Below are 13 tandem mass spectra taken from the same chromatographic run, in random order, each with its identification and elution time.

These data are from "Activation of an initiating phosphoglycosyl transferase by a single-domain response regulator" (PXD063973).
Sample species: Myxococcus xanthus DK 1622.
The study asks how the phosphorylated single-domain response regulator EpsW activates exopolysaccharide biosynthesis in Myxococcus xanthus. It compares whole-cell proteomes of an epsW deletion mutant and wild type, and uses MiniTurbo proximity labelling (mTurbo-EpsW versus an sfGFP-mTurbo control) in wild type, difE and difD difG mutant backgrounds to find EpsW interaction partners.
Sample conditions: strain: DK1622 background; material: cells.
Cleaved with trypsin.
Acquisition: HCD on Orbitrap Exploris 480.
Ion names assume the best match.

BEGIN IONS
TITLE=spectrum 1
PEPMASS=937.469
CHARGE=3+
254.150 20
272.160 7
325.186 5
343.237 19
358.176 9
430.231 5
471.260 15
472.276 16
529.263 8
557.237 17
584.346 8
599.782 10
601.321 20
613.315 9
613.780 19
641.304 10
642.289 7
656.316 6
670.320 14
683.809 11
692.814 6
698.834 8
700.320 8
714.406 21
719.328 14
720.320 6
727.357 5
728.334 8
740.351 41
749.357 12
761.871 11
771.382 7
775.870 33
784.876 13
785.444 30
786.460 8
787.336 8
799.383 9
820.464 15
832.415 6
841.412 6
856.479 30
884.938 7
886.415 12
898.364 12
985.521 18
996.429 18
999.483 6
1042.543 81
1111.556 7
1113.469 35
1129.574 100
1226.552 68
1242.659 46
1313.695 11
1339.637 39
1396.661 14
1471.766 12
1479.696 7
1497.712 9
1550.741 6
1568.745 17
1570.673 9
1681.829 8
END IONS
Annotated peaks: y3 +VPK (343.24) | y4 +E (472.28) | y5 +E (601.32) | y6 +L (714.41) | y7 +A (785.44) | y8 +A (856.48) | y9 +E (985.52) | y10 +G (1042.54) | y11 +S (1129.57) | y12 +L (1242.66) | y13 +A (1313.70) | y15 +GT (1471.77) | b5 (641.30) | b9 (1113.47) | b9++ (557.24) | b10 +I (1226.55) | b10++ (613.78) | b11 +I (1339.64) | b11++ (670.32) | b12 +G (1396.66) | b12++ (698.83) | b13 +T (1497.71) | b13++ (749.36) | b14 +A (1568.75) | b14++ (784.88) | b15 +L (1681.83) | b15++ (841.41) | b16++ +S (884.94) | y11-H2O (1111.56) | y12-NH3++ (613.32) | b13-H2O (1479.70) | b13-H2O++ (740.35) | b14-H2O (1550.74) | b14-H2O++ (775.87) | b15-H2O++ (832.42) | IGT-H2O internal (254.15) | IGT internal (272.16)
Matches: {"LFENHPEMDIIGTALSGEAALEEVPK": "secure, 99%"}
RT (min): 37.9

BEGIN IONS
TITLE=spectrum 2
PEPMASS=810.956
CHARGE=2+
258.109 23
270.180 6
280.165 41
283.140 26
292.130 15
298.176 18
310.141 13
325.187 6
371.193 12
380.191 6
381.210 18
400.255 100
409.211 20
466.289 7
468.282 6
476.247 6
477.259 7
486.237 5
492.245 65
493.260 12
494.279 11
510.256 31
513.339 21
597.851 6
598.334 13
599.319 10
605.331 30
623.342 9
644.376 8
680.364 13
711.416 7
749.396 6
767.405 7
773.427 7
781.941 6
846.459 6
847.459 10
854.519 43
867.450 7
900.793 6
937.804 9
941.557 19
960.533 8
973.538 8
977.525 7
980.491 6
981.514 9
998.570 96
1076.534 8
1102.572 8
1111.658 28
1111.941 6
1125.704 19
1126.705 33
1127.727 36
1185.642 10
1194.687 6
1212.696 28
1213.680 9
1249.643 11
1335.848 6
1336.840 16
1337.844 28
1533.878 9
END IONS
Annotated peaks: y4 (400.26) | y5 +L (513.34) | y6 +M (644.38) | y8 +PL (854.52) | y9 +S (941.56) | y10 +G (998.57) | y11 +L (1111.66) | y12 +T (1212.70) | b3 +[Gln->pyro-Glu]-QTP (310.14) | b4 +V (409.21) | b5 +T (510.26) | b6 +L (623.34) | b7 +G (680.36) | b8 +S (767.41) | b10 +PL (977.53) | y12-H2O (1194.69) | y12-H2O++ (597.85) | y12-NH3++ (598.33) | b3-H2O (292.13) | b5-H2O (492.25) | b6-H2O (605.33) | b8-H2O (749.40) | TPV-H2O internal (280.17) | TPV internal (298.18) | PVTLG internal (468.28)
Matches: {"[Gln->pyro-Glu]-QTPVTLGSPLMLPVGK": "secure, 99%"}
RT (min): 39.9

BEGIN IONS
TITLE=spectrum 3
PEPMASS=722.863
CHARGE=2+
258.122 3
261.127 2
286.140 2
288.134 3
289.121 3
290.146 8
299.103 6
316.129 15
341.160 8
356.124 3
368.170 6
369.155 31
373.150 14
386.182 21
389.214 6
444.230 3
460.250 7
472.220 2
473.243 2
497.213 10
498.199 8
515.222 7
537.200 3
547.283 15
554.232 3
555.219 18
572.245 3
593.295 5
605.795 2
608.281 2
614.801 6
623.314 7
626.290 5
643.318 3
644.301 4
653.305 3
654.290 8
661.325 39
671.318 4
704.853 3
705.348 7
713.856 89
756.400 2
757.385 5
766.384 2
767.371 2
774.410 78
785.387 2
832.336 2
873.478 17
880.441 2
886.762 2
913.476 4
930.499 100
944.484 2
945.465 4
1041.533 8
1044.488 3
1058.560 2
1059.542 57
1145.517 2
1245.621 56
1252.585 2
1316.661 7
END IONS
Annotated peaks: y2 +DR (290.15) | y3 +V (389.21) | y4 +A (460.25) | y5 +S (547.28) | y6 +N (661.33) | y7 +L (774.41) | y8 +V (873.48) | y9 +G (930.50) | y10 +E (1059.54) | y11 +W (1245.62) | y11++ (623.31) | y12 +A (1316.66) | b3 +QAW (386.18) | b4 +E (515.22) | b5 +G (572.25) | b6 +V (671.32) | y6-H2O (643.32) | y6-NH3 (644.30) | y7-H2O (756.40) | y7-NH3 (757.39) | y9-NH3 (913.48) | y10-H2O (1041.53) | y11-NH3++ (614.80) | b3-H2O (368.17) | b3-NH3 (369.16) | b4-H2O (497.21) | b4-NH3 (498.20) | b5-H2O (554.23) | b5-NH3 (555.22) | b6-H2O (653.31) | b6-NH3 (654.29) | b7-H2O (766.38) | b7-NH3 (767.37) | b12-H2O (1252.59) | parent-H2O++ (713.86) | AW internal (258.12) | EGV internal (286.14) | WE-CO internal (288.13) | WE internal (316.13) | WEG internal (373.15) | WEGV internal (472.22)
Matches: {"QAWEGVLNSAVDR": "secure, 99%"}
RT (min): 26.4

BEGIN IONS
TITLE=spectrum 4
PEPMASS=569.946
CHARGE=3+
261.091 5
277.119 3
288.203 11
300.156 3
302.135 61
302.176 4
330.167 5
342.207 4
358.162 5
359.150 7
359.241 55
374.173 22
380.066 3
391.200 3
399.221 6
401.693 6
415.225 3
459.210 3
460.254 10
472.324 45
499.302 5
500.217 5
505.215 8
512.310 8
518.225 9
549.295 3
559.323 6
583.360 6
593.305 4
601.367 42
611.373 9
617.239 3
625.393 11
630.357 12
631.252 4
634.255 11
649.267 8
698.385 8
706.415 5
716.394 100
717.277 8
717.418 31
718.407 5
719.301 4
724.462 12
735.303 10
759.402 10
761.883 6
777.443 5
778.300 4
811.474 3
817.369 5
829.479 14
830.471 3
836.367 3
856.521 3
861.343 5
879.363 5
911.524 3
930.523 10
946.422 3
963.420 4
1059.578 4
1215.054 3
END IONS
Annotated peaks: y3 +IAR (359.24) | y4 +L (472.32) | y5 +E (601.37) | y6 +D (716.39) | y7 +L (829.48) | y8 +T (930.52) | y9 +E (1059.58) | b5 (518.23) | b6 +M (649.27) | b8 +ET (879.36) | y5-H2O (583.36) | y6-H2O (698.39) | y7-H2O (811.47) | b5-H2O (500.22) | b6-H2O (631.25) | b8-H2O (861.34) | EM internal (261.09) | FE internal (277.12) | TLD internal (330.17) | LDE internal (358.16) | PFE internal (374.17) | ETLD internal (459.21) | PFEM internal (505.22) | PFEME internal (634.26) | PFEMET internal (735.30)
Matches: {"GSPFEMETLDELIAR": "secure, 98%"}
RT (min): 37.6

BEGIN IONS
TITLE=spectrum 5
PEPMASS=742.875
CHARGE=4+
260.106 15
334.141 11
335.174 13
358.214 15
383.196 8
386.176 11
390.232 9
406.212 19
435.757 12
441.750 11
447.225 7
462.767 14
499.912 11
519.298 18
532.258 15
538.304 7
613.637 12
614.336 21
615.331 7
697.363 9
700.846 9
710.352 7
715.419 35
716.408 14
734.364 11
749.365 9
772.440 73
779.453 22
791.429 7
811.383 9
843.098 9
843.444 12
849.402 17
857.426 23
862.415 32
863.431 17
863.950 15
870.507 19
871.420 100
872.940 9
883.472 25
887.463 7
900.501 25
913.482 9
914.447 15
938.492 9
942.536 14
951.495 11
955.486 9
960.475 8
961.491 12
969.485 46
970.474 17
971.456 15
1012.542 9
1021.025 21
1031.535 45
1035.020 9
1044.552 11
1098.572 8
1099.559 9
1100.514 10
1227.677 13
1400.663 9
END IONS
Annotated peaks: y3 +MGK (335.17) | y4 +A (406.21) | y5 +I (519.30) | y7 +PV (715.42) | y7++ (358.21) | y8 +G (772.44) | y9 +Q (900.50) | y10 +M (1031.54) | y12++ +PV (614.34) | b3 +AFD (334.14) | b4 +L (447.23) | b12 (1400.66) | b13++ +P (749.37) | b13+++ (499.91) | b14+++ +P (532.26) | b15++ +F (871.42) | b16+++ +P (613.64) | b17++ +V (969.49) | y9-NH3 (883.47) | b15-H2O++ (862.42) | b17-H2O++ (960.48) | MQ internal (260.11) | PPFPV internal (538.30)
Matches: {"AFDLMLHNDKNTPPFPVMQGPVIAMGK": "secure, 99%"}
RT (min): 34.7

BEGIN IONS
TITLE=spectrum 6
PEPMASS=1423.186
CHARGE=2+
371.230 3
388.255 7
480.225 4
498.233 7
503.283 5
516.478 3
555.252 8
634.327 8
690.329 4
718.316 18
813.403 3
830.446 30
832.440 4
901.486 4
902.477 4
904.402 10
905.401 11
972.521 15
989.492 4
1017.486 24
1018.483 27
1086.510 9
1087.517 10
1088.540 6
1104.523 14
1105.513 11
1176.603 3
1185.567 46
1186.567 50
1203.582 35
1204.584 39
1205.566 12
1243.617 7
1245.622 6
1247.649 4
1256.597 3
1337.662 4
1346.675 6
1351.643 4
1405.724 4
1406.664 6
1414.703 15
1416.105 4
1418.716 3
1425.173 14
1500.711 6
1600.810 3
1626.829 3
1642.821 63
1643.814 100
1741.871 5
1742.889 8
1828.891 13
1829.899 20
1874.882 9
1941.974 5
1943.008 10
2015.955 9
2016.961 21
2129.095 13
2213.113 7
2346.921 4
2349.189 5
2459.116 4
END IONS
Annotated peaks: y3 +QLK (388.26) | y4 +D (503.28) | y5 +M (634.33) | y7 +PV (830.45) | y8 +A (901.49) | y9 +A (972.52) | y12 +GTD (1245.62) | y13 +T (1346.68) | y16 +PQA (1642.82) | y17 +V (1741.87) | y18 +S (1828.89) | y19 +L (1941.97) | b5 (498.23) | b6 +G (555.25) | b7 +Y (718.32) | b8 +W (904.40) | b9 +L (1017.49) | b10 +S (1104.52) | b11 +V (1203.58) | b20 (2015.96) | y3-NH3 (371.23) | b5-H2O (480.23) | b10-H2O (1086.51) | b11-H2O (1185.57) | a9 (989.49) | parent-NH3++ (1414.70) | b8 isotope (905.40) | b9 isotope (1018.48) | b10-H2O isotope (1087.52) | b11-H2O isotope (1186.57) | b11 isotope (1204.58) | y16 isotope (1643.81) | y17 isotope (1742.89) | y18 isotope (1829.90)
Matches: {"TASTHGYWLSVPQATGTDAAPVMDQLK": "probable, 90%"}
RT (min): 30.5

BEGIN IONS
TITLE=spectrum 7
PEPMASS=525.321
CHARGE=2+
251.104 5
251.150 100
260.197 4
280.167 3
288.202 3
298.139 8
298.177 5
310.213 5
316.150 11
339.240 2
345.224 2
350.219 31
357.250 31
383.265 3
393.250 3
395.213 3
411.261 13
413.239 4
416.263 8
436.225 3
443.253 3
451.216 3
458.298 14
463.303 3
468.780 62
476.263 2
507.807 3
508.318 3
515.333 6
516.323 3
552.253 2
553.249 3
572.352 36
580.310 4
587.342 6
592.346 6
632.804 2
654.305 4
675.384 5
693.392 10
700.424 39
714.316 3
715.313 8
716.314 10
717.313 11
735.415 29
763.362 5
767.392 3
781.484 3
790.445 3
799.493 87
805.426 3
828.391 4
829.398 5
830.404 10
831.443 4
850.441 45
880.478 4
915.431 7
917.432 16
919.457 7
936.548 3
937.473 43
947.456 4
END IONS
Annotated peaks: y2 +LK (260.20) | y3 +P (357.25) | y4 +T (458.30) | y5 +E (587.34) | y6 +L (700.42) | y7 +V (799.49) | y8 +H (936.55) | y8++ (468.78) | b2 +LH (251.15) | b3 +V (350.22) | b4 +L (463.30) | b5 +E (592.35) | b6 +T (693.39) | b7 +P (790.45) | y3-H2O (339.24) | y7-H2O (781.48) | b6-H2O (675.38) | VLET internal (443.25)
Matches: {"LHVLETPLK": "secure, 99%"}
Looks chimeric with: LSDYGVQLR (2+, m/z 525.78): y2 (288.20) | b3 (316.15) | y3 (416.26) | y4 (515.33) | y5 (572.35) | y6 (735.42) | b7 (763.36) | y7 (850.44) | y8 (937.47)
RT (min): 20.2

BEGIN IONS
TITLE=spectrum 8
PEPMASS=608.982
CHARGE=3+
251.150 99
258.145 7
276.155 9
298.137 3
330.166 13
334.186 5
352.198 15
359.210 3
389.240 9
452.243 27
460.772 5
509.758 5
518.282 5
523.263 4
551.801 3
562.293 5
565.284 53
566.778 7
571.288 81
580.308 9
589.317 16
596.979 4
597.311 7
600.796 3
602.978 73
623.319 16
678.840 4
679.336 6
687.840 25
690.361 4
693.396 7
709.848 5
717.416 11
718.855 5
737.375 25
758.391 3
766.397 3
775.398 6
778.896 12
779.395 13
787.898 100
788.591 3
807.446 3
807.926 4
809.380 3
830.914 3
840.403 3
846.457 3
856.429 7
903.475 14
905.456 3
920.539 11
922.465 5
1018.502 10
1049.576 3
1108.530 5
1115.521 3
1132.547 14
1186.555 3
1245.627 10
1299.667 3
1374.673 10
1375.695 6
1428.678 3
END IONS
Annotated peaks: y2 +EK (276.16) | y3 +L (389.24) | y4 +E (518.28) | y5 +A (589.32) | y6 +K (717.42) | y6++ (359.21) | y7 +E (846.46) | y8 +G (903.48) | y8++ (452.24) | y9 +D (1018.50) | y9++ (509.76) | y10 +N (1132.55) | y10++ (566.78) | y11 +L (1245.63) | y11++ (623.32) | y12 +E (1374.67) | y12++ (687.84) | y13++ +V (737.38) | y14++ +T (787.90) | y15++ +H (856.43) | y15+++ (571.29) | b2 +IH (251.15) | b3 +T (352.20) | b5 +VE (580.31) | b6 +L (693.40) | b8 +ND (922.47) | b10 +GE (1108.53) | b13++ +KAE (718.86) | b14++ +L (775.40) | y2-H2O (258.15) | y10-NH3 (1115.52) | y12-H2O++ (678.84) | y14-H2O++ (778.90) | b3-H2O (334.19) | b5-H2O (562.29) | b13-H2O++ (709.85) | b14-H2O++ (766.40) | b15-H2O++ (830.91) | parent-H2O+++ (602.98) | TVE internal (330.17) | y12-H2O++ isotope (679.34) | y14-H2O++ isotope (779.40)
Matches: {"IHTVELNDGEKAELEK": "secure, 99%"}
RT (min): 16.0

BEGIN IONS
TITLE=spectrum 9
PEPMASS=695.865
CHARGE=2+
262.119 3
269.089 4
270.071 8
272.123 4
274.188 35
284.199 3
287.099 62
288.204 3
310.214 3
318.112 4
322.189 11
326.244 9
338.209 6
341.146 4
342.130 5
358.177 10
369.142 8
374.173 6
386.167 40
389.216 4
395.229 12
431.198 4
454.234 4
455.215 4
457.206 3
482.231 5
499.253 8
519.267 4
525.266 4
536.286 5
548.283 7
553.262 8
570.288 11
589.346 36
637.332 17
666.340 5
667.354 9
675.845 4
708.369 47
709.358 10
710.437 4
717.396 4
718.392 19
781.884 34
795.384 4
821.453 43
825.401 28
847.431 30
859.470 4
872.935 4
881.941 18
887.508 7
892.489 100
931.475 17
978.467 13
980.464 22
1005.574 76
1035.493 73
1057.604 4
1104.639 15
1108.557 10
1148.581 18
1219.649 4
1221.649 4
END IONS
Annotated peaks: y2 +VR (274.19) | y3 +D (389.22) | y4 +F (536.29) | y5 +T (637.33) | y6 +A (708.37) | y7 +I (821.45) | y8 +A (892.49) | y9 +I (1005.57) | y10 +V (1104.64) | b3 +NGD (287.10) | b4 +V (386.17) | b5 +I (499.25) | b6 +A (570.29) | b3-H2O (269.09) | b3-NH3 (270.07) | b4-NH3 (369.14) | b6-NH3 (553.26) | b7-NH3 (666.34) | GDV internal (272.12) | VIA internal (284.20)
Matches: {"NGDVIAIATFDVR": "probable, 90%"}
Looks chimeric with: LLVLSPDELKGQEFAC[Carbamidomethyl]IR (3+, m/z 696.71): y2 (288.20) | b3 (326.24) | y4 (519.27) | y6 (795.38) | y8 (980.46) | y9 (1108.56) | y10 (1221.65)
RT (min): 31.5

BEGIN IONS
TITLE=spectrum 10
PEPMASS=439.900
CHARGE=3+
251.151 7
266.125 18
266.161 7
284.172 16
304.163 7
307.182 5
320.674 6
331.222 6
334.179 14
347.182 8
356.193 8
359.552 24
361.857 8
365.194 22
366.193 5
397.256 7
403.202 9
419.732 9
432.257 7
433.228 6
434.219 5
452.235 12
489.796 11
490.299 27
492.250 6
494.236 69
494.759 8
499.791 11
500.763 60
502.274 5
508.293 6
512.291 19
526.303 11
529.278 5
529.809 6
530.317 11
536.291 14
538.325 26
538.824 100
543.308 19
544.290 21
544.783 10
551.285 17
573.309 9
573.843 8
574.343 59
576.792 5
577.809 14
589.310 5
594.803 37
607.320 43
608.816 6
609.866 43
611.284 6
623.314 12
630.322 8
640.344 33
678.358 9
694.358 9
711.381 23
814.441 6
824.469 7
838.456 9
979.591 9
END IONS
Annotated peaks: y2 +HK (284.17) | y3 +L (397.26) | y4 +E (526.30) | y5 +N (640.34) | y5++ (320.67) | y6 +A (711.38) | y6++ (356.19) | y7 +L (824.47) | b2 +HQ (266.13) | b3 +V (365.19) | b4 +E (494.24) | b5 +L (607.32) | b5++ (304.16) | b6 +A (678.36) | y2-H2O (266.16) | y4-H2O (508.29) | y5-NH3 (623.31) | y6-NH3 (694.36) | b3-H2O (347.18) | b5-H2O (589.31)
Matches: {"HQVELANELHK": "secure, 99%"}
RT (min): 13.5

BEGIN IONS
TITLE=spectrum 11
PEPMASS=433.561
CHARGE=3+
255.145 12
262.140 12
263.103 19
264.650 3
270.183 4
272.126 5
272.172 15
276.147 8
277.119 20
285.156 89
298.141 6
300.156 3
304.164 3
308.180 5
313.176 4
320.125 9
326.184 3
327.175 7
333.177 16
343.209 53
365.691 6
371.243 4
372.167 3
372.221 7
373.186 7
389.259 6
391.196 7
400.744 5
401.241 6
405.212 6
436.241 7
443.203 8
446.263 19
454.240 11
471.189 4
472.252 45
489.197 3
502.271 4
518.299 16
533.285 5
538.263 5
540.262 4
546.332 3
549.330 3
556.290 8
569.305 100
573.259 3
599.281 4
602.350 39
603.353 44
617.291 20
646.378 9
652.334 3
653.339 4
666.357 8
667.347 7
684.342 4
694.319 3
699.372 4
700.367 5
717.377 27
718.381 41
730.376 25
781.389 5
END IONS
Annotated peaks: y2 +PR (272.17) | y3 +A (343.21) | y4 +E (472.25) | y5 +P (569.31) | y5++ (285.16) | y6 +D (684.34) | y7 +P (781.39) | y7++ (391.20) | b3 +LKF (389.26) | b4 +E (518.30) | b5++ +P (308.18) | b6 +D (730.38) | b6++ (365.69) | y2-NH3 (255.15) | y3-NH3 (326.18) | y4-H2O (454.24) | y5-H2O++ (276.15) | b3-H2O (371.24) | b7-H2O++ (405.21) | FE internal (277.12) | PEA internal (298.14) | FEPD internal (489.20)
Matches: {"LKFEPDPEAPR": "secure, 99%"}
RT (min): 18.0

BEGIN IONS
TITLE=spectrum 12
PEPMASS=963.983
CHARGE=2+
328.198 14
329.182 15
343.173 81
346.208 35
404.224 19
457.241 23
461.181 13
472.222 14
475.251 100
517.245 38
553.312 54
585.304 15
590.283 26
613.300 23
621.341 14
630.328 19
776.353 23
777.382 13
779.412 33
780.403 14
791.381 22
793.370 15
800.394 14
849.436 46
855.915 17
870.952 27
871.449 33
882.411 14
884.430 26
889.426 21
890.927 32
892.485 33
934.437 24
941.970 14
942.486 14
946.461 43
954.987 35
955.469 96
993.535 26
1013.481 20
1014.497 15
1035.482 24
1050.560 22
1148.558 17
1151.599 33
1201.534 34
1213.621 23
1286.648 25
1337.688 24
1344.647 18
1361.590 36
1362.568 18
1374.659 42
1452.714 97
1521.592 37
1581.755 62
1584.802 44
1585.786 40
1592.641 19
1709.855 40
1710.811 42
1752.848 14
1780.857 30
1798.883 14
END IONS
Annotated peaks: y3 +QAK (346.21) | y4 +E (475.25) | y5 +D (590.28) | y6 +W (776.35) | y8 +GT (934.44) | y9 +T (1035.48) | y10 +L (1148.56) | y12 +PE (1374.66) | y14 +PL (1584.80) | y15++ +R (870.95) | b3 +GER (343.17) | b5 +PL (553.31) | b7 +PE (779.41) | b8 +L (892.49) | b9 +T (993.54) | b10 +G (1050.56) | b11 +T (1151.60) | b12 +W (1337.69) | b13 +D (1452.71) | b14 +E (1581.76) | b14++ (791.38) | b16 +QA (1780.86) | b16++ (890.93) | y3-H2O (328.20) | y3-NH3 (329.18) | y4-H2O (457.24) | b16-NH3++ (882.41) | a16 (1752.85) | parent-H2O++ (954.99) | parent-NH3++ (955.47) | y15++ isotope (871.45)
Matches: {"GERPLPELTGTWDEQAK": "secure, 99%"}
RT (min): 24.3

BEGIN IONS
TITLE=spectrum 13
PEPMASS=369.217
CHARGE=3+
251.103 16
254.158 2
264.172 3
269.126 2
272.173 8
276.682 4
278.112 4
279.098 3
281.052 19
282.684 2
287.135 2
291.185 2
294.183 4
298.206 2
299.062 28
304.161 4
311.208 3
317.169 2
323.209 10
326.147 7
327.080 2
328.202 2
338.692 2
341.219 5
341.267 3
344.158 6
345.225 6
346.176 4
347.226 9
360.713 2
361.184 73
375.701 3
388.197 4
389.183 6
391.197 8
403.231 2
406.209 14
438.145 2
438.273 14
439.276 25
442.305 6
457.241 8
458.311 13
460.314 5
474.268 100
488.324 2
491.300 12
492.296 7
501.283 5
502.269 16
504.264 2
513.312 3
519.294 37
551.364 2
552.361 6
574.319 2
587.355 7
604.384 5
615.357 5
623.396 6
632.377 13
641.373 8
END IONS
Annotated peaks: y2 +ER (304.16) | y3 +G (361.18) | y4 +I (474.27) | y5 +L (587.36) | y5++ (294.18) | b3 +KYN (406.21) | b4 +L (519.29) | b5 +L (632.38) | y2-NH3 (287.14) | y3-NH3 (344.16) | y4-NH3 (457.24) | b3-H2O (388.20) | b3-NH3 (389.18) | b4-H2O (501.28) | b4-NH3 (502.27) | b5-NH3 (615.36) | a2 (264.17) | a4 (491.30) | a5 (604.38) | YN internal (278.11) | NLL internal (341.22) | YNL internal (391.20)
Matches: {"KYNLLIGER": "secure, 99%"}
RT (min): 20.1